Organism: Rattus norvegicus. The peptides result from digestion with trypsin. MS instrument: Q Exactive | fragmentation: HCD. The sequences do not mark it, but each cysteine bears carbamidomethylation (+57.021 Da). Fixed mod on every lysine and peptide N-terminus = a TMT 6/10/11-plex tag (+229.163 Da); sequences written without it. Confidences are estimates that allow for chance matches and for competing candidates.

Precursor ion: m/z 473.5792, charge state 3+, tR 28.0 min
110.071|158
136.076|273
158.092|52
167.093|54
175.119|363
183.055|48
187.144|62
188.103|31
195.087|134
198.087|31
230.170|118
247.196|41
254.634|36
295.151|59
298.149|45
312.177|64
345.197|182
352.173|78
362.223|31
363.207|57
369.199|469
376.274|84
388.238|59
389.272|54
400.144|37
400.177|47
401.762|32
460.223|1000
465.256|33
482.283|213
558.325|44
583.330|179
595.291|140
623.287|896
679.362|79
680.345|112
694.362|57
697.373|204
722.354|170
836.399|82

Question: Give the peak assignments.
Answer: y_1 +R at 175.12; y_2 +H at 312.18; y_3 +G at 369.20; y_4 +I at 482.28; y_5 +T at 583.33; y_6 +N at 697.37; b_1 +D at 345.20; b_2 +N[Deamidated] at 460.22; b_3 +Y at 623.29; b_4 +V at 722.35; b_5 +N at 836.40; y_1-NH3 at 158.09; y_2-NH3 at 295.15; y_3-NH3 at 352.17; y_4-NH3 at 465.26; y_6-H2O at 679.36; y_6-NH3 at 680.35; a_3 at 595.29; a_4 at 694.36; internal GH-CO at 167.09; internal GH at 195.09; immonium H at 110.07; immonium Y at 136.08; whole tag at 230.17

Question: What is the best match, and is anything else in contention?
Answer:
1. DN[Deamidated]YVNTIGHR (prob. 99%)

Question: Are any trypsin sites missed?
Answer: None were missed.